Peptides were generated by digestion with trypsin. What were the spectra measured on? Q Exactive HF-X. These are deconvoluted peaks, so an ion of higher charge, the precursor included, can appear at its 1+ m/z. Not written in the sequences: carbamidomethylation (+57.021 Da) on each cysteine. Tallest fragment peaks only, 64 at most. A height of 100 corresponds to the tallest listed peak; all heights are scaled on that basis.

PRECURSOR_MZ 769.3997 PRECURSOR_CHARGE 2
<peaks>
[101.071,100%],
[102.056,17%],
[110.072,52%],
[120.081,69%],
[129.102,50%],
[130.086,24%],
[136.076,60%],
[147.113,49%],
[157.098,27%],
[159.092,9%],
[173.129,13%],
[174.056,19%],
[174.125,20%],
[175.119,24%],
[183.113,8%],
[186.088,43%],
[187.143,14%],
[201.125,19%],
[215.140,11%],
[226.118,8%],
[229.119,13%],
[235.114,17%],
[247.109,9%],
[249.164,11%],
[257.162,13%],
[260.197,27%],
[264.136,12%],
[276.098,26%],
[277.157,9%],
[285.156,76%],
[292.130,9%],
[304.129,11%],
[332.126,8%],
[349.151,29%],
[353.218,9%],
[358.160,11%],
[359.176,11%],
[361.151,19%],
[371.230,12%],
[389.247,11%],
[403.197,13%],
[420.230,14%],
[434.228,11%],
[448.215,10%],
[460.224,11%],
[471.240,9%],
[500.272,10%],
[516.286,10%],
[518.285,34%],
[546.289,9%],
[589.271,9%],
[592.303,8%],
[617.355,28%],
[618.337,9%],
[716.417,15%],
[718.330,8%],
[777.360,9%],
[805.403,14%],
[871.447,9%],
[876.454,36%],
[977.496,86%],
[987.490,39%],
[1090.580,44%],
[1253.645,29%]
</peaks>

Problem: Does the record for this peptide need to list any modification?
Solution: No, there is none to report.

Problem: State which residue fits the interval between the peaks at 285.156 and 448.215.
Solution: The two peaks differ by 163.059; this matches tyrosine (Y), residue mass 163.063.

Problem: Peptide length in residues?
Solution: Length: 13 residues.

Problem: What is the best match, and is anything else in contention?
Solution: VGQYLTCVVEELK
Chance of being right: 99%

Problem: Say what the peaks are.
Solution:
147.113: y1
260.197: y2
389.247: y3
518.285: y4
617.355: y5
716.417: y6
876.454: y7
977.496: y8
1090.580: y9
1253.645: y10
157.098: b2
285.156: b3
448.215: b4
130.086: y1-NH3
371.230: y3-H2O
500.272: y4-H2O
129.102: a2
257.162: a3
186.088: internal GQ
187.143: internal LT-CO
201.125: internal VE-CO
215.140: internal LT
229.119: internal VE
264.136: internal QY-CO
277.157: internal YL
292.130: internal QY
349.151: internal GQY
358.160: internal VEE
359.176: internal CVV
361.151: internal TCV
460.224: internal TCVV
101.071: imm. Q
102.056: imm. E
136.076: imm. Y

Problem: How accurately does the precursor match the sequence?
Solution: The computed m/z is 769.4002; the error is therefore -0.6 ppm.

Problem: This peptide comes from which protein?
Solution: Protein RRP5 homolog (Pdcd11, D3ZNI3), residues 235 to 247 (other genes whose proteins hold it: 1).

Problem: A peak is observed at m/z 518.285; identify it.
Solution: The ion y4 gives the peak at m/z 518.285; it corresponds to the last 4 residues (EELK), charge 1+.

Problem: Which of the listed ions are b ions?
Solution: b2, b3 and b4.